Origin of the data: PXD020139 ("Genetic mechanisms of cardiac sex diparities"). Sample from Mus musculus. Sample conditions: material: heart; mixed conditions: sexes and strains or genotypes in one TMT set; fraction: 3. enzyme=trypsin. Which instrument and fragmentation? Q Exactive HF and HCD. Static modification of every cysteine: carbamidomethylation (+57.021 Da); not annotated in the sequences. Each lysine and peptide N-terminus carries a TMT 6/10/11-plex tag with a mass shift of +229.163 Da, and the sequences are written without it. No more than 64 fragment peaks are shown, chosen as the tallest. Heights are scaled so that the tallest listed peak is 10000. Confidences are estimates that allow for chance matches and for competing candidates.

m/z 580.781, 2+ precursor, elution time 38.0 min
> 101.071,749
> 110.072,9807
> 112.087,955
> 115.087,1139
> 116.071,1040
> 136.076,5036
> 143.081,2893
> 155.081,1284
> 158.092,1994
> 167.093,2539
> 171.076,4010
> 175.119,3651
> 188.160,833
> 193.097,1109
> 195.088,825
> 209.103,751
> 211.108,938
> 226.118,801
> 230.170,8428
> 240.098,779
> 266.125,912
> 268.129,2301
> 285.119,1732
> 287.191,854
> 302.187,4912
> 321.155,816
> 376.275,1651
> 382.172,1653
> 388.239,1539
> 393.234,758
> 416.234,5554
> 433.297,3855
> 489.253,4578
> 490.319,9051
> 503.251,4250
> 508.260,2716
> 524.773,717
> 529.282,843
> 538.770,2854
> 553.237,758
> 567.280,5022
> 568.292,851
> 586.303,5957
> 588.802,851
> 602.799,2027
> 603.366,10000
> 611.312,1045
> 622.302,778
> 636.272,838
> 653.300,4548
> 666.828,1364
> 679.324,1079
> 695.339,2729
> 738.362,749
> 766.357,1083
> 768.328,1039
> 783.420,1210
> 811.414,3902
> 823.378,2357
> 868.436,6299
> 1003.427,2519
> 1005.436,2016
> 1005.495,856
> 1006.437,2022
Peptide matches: {"YDNGSGYR": 0.99}
Monoisotopic mass: 1159.5461 Da
Bonds covered: 7 of 7
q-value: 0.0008
Protein: ATP-dependent RNA helicase A (Dhx9, O70133)
Species: Mus musculus
Observed mass: 1159.547 Da
Labelled peaks: immonium R-NH3 = 112.087, immonium Y = 136.076, y1-NH3 = 158.092, y1 = 175.119, intact tag = 230.170, y2-NH3 = 321.155, b1 = 393.234, b2 = 508.260, b3 = 622.302, y6-NH3 = 636.272, y6 = 653.300, b4 = 679.324, a5 = 738.362, b5 = 766.357, y7 = 768.328, b6 = 823.378